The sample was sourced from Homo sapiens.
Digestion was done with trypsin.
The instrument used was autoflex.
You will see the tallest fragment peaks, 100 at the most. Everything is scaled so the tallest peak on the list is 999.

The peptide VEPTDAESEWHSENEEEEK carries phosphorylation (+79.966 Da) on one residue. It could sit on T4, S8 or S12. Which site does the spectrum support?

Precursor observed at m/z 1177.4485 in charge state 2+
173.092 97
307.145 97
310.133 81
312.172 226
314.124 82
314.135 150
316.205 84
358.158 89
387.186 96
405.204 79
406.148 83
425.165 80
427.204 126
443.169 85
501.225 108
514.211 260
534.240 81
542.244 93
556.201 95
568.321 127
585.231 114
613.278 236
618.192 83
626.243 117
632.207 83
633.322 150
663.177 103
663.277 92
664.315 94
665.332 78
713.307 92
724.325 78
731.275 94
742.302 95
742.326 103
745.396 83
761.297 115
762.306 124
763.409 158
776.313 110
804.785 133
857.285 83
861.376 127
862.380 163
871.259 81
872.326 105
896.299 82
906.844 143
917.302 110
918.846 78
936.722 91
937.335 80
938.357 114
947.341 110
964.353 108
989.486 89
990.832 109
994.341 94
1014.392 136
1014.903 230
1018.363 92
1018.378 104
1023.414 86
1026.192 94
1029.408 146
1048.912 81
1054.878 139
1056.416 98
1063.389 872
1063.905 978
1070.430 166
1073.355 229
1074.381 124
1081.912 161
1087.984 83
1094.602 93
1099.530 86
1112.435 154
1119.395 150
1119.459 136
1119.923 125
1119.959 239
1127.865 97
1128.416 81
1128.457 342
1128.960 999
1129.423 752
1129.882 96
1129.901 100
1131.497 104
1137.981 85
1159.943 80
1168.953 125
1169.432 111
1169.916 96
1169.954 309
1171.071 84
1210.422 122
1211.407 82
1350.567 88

S12 carries the modification: VEPTDAESEWHS[Phospho]ENEEEEK. y8 at 1073.355 and y9 at 1210.422: consistent with S12, not with S8. For b6 at 613.278, y14++ at 906.844 and y8 at 1073.355, S12 gives a match and placement on T4 gives none.

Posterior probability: 99%
Interpreted peaks: {"y17++": 1063.389, "parent-H3PO4++": 1128.457, "internal PTDAE": 514.211, "b6": 613.278, "y17-H3PO4++ 13C": 1014.903, "y8": 1073.355, "y9-H3PO4": 1112.435, "internal PTD": 314.135, "y18-NH3++": 1119.395, "y14++": 906.844, "y17-NH3++": 1054.878, "y17-H3PO4++": 1014.392, "parent-NH3++": 1168.953, "y9": 1210.422, "y15++": 964.353, "b7": 742.326, "y3-H2O": 387.186, "b5": 542.244, "y5": 663.277, "b12-H3PO4": 1350.567, "y4": 534.240, "y3": 405.204, "b7-H2O": 724.325}